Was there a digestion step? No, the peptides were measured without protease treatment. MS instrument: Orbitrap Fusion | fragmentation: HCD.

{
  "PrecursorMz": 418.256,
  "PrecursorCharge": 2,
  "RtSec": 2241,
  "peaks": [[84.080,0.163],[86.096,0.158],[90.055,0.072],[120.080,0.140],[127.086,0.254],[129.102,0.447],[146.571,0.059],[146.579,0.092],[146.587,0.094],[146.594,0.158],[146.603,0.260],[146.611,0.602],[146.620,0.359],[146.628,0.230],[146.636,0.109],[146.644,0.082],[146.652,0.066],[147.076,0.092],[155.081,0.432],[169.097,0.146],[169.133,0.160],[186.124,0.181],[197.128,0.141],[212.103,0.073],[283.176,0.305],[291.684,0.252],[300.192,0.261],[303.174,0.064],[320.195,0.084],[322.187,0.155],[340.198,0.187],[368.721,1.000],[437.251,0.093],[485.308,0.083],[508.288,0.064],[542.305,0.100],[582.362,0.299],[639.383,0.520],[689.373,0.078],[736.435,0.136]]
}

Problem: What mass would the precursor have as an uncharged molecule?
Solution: Subtract 1.00728 from the m/z and multiply the result by 2: 834.497 Da.

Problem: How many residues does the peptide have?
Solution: 9 amino acid residues.

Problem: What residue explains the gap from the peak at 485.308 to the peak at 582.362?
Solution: Difference 97.054, in line with proline (P) (residue mass 97.053).

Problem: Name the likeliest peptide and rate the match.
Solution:
1. VPGPGKPAL	95%

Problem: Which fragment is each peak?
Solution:
300.192 y3
485.308 y5
582.362 y6
291.684 y6²⁺
639.383 y7
320.195 y7²⁺
736.435 y8
368.721 y8²⁺
197.128 b2
169.133 a2
127.086 internal-PG-CO
155.081 internal-PG
169.097 internal-PA
186.124 internal-GK
212.103 internal-GPG
283.176 internal-PGK
340.198 internal-GPGK
437.251 internal-PGPGK
84.080 immonium K-NH3
86.096 immonium L/I